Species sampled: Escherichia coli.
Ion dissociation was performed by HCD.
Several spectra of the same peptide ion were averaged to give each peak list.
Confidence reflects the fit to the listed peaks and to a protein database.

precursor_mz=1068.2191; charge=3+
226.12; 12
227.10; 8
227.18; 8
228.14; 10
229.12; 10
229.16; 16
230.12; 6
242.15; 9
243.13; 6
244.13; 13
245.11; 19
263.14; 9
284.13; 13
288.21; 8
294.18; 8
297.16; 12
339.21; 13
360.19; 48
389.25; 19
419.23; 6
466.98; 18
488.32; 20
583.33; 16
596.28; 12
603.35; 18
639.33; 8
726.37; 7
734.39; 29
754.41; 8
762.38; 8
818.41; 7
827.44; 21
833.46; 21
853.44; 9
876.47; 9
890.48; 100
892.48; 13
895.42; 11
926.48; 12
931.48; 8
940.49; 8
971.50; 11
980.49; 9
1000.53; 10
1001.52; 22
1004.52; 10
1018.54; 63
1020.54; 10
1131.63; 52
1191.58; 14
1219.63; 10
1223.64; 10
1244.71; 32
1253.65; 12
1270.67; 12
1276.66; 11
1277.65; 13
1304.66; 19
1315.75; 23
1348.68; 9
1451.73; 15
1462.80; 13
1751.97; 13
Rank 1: WLETHPMPQALFTTSFALLQGVMDVTLR
Reliability: 0.99
Molecular formula: C147H228N36O40S2 | Backbone bonds with an ion: 16 of 27 | Protein match: Catabolite repressor/activator (cra, P0ACP1) | Protein positions: 232-259
Fragment assignments:
| m/z | ion |
|---|---|
| 288.21 | y2 +LR |
| 389.25 | y3 +T |
| 488.32 | y4 +V |
| 603.35 | y5 +D |
| 734.39 | y6 +M |
| 833.46 | y7 +V |
| 890.48 | y8 +G |
| 1018.54 | y9 +Q |
| 1131.63 | y10 +L |
| 1244.71 | y11 +L |
| 1315.75 | y12 +A |
| 1462.80 | y13 +F |
| 1751.97 | y16 +TTS |
| 876.47 | y16++ |
| 895.42 | b7 |
| 1191.58 | b10 +PQA |
| 596.28 | b10++ |
| 1304.66 | b11 +L |
| 1451.73 | b12 +F |
| 726.37 | b12++ |
| 1000.53 | y9-H2O |
| 1001.52 | y9-NH3 |
| 818.41 | b14-H2O++ |
| 1276.66 | a11 |
| 226.12 | int. PQ |
| 227.18 | int. LL |
| 242.15 | int. LQ |
| 243.13 | int. LE |
| 297.16 | int. PQA |
| 419.23 | int. SFAL |
| 1277.65 | a11 isotope |